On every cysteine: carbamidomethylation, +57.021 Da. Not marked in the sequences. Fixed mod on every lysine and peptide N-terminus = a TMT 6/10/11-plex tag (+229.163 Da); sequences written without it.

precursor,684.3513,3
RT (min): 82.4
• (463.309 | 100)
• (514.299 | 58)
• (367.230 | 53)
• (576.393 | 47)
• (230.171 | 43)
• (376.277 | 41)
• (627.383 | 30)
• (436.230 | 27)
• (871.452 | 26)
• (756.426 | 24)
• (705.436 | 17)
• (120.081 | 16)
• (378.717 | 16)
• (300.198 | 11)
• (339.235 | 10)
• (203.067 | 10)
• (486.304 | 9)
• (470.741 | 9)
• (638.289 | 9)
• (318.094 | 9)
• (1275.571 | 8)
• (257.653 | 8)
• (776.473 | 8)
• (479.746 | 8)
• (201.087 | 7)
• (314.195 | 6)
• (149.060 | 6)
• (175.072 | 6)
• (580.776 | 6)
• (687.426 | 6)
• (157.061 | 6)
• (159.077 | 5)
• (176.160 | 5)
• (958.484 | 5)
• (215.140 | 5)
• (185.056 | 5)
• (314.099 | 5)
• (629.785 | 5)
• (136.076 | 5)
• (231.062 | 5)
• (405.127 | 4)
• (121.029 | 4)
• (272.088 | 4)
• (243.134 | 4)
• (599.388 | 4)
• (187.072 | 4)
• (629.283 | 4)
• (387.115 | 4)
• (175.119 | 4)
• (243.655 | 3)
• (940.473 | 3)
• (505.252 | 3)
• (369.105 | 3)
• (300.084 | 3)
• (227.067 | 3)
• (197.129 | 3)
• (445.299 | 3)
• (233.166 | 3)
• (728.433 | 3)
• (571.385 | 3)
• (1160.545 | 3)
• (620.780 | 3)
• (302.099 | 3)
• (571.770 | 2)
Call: HFLEDSSDDAELSK (confidence 99%)
PTMs: only the fixed ones | Theoretical neutral mass: 2050.0261 Da | Precursor error: +2.9 ppm | Explained intensity: 91% | Bonds covered: 12 of 13 | Taxon: Mus musculus
Peak labels:
376.277	y1 +K
463.309	y2 +S
576.393	y3 +L
705.436	y4 +E
776.473	y5 +A
367.230	b1 +H
514.299	b2 +F
257.653	b2 2+
627.383	b3 +L
314.195	b3 2+
756.426	b4 +E
378.717	b4 2+
871.452	b5 +D
436.230	b5 2+
958.484	b6 +S
479.746	b6 2+
1160.545	b8 +SD
580.776	b8 2+
1275.571	b9 +D
638.289	b9 2+
445.299	y2-H2O
687.426	y4-H2O
940.473	b6-H2O
470.741	b6-H2O 2+
571.770	b8-H2O 2+
629.283	b9-H2O 2+
339.235	a1
486.304	a2
599.388	a3
728.433	a4
157.061	internal-SS-H2O
159.077	internal-DA-CO
175.072	internal-SS
185.056	internal-DS-H2O
187.072	internal-DA
201.087	internal-AE
203.067	internal-DS
215.140	internal-LE-CO
231.062	internal-DD
243.134	internal-LE
300.084	internal-SDD-H2O
302.099	internal-DDA
318.094	internal-SDD
405.127	internal-DSSD
120.081	immonium F
230.171	cleaved tag
629.785	b9-H2O 2+ M+1

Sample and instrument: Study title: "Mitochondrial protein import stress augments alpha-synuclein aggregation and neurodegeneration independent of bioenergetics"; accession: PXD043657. Organism: Mus musculus. Recorded for this sample: material: spinal cord, Triton X-100 insoluble fraction; extract: 0.5% Triton X-100 insoluble fraction. The proteins were cleaved with trypsin. Acquisition was done on Orbitrap Fusion Lumos.